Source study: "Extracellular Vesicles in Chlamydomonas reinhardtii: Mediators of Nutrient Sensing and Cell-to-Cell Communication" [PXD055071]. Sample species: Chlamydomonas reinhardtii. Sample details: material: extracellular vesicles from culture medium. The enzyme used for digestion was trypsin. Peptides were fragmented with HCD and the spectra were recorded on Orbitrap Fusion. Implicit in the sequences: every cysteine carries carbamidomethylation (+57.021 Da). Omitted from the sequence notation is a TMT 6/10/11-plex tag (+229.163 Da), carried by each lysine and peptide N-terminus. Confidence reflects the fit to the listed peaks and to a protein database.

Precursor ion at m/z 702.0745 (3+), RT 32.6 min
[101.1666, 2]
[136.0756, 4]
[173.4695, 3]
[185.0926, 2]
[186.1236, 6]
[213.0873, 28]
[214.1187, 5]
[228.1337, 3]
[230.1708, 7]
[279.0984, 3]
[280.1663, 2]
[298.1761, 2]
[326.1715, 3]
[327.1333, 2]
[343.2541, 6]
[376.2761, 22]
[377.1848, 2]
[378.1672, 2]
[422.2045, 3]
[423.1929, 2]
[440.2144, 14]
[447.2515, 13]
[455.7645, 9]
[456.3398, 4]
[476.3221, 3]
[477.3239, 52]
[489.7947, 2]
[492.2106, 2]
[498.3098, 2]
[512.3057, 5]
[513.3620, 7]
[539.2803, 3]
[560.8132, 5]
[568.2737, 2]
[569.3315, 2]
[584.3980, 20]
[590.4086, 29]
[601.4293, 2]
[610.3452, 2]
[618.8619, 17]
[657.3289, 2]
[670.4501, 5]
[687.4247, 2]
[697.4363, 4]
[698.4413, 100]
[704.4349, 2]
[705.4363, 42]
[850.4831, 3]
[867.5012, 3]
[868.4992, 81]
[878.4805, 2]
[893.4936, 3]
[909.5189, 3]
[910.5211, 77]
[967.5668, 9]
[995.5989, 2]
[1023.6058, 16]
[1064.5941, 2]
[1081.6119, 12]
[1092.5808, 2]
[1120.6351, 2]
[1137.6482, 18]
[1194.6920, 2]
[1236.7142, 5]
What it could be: {"ILGANPDINVYDITK": "99%"}
Mods: only the fixed ones
Calculated monoisotopic mass: 2103.1982 Da
Mass error: +1.7 ppm
Intensity explained: 86%
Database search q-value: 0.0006
Protein match: Carboxypeptidase (CHLRE_06g279400v5, A8J1Y2)
Position in protein: 288-302
Organism: Chlamydomonas reinhardtii
Labelled peaks:
[101.1666, 2] <unknown>
[136.0756, 4] <Y immonium>
[173.4695, 3] <unknown>
[185.0926, 2] <internal PD-CO>
[186.1236, 6] <internal NV-CO>
[213.0873, 28] <internal PD>
[214.1187, 5] <internal NV>
[228.1337, 3] <internal IN>
[230.1708, 7] <intact tag>
[279.0984, 3] <internal YD>
[280.1663, 2] <unknown>
[298.1761, 2] <unknown>
[326.1715, 3] <internal PDI>
[327.1333, 2] <internal NPD>
[343.2541, 6] <b1>
[376.2761, 22] <y1>
[377.1848, 2] <internal NVY>
[378.1672, 2] <internal VYD>
[422.2045, 3] <unknown>
[423.1929, 2] <unknown>
[440.2144, 14] <internal NPDI>
[447.2515, 13] <unknown>
[455.7645, 9] <unknown>
[456.3398, 4] <b2>
[476.3221, 3] <unknown>
[477.3239, 52] <y2>
[489.7947, 2] <unknown>
[492.2106, 2] <internal NVYD>
[498.3098, 2] <unknown>
[512.3057, 5] <unknown>
[513.3620, 7] <b3>
[539.2803, 3] <internal PDINV>
[560.8132, 5] <unknown>
[568.2737, 2] <unknown>
[569.3315, 2] <unknown>
[584.3980, 20] <b4>
[590.4086, 29] <y3>
[601.4293, 2] <unknown>
[610.3452, 2] <unknown>
[618.8619, 17] <unknown>
[657.3289, 2] <unknown>
[670.4501, 5] <a5>
[687.4247, 2] <y4-H2O>
[697.4363, 4] <unknown>
[698.4413, 100] <b5>
[704.4349, 2] <unknown>
[705.4363, 42] <y4>
[850.4831, 3] <y5-H2O>
[867.5012, 3] <unknown>
[868.4992, 81] <y5>
[878.4805, 2] <unknown>
[893.4936, 3] <b7-NH3>
[909.5189, 3] <unknown>
[910.5211, 77] <b7>
[967.5668, 9] <y6>
[995.5989, 2] <unknown>
[1023.6058, 16] <b8>
[1064.5941, 2] <y7-NH3>
[1081.6119, 12] <y7>
[1092.5808, 2] <unknown>
[1120.6351, 2] <unknown>
[1137.6482, 18] <b9>
[1194.6920, 2] <y8>
[1236.7142, 5] <b10>